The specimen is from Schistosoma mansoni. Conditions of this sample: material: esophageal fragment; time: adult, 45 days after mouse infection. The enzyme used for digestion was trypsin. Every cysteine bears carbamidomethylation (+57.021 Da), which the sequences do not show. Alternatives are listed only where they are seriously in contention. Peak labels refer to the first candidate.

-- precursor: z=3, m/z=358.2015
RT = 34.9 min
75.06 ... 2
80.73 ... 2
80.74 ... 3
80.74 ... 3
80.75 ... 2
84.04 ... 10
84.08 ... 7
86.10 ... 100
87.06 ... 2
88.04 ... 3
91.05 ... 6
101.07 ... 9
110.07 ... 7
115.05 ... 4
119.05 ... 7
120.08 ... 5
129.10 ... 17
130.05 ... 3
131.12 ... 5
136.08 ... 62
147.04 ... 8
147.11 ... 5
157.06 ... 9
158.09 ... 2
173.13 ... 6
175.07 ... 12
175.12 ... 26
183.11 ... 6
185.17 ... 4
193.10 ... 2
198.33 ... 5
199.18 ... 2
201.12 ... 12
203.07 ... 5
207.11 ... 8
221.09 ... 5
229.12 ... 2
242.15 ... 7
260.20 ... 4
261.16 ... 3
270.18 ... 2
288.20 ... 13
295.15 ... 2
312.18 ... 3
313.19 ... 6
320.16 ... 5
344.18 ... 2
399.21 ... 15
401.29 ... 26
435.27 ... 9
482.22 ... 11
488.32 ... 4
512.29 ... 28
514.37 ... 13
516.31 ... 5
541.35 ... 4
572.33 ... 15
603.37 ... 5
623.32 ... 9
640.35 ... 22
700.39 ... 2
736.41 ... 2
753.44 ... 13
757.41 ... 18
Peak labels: 175.12 -> y1 +R, 312.18 -> y2 +H, 399.21 -> y3 +S, 512.29 -> y4 +L, 640.35 -> y5 +Q, 753.44 -> y6 +L, 221.09 -> b2 +YG, 320.16 -> b3 +V, 158.09 -> y1-NH3, 295.15 -> y2-NH3, 623.32 -> y5-NH3, 736.41 -> y6-NH3, 193.10 -> a2, 173.13 -> int(LS-CO), 183.11 -> int(LS-H2O), 201.12 -> int(LS), 242.15 -> int(LQ), 270.18 -> int(GVL), 84.04 -> immonium Q-NH3, 86.10 -> immonium L/I, 101.07 -> immonium Q, 110.07 -> immonium H, 136.08 -> immonium Y
Top candidate: YGVLQLSHR (almost certain, 99%)
Chemical formula: C48H77N15O13 | Calculated monoisotopic mass: 1071.5825 Da | Precursor error: +0.1 ppm | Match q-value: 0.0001 | Observed mass: 1071.583 Da | Residues the ladder does not order: Y1-G2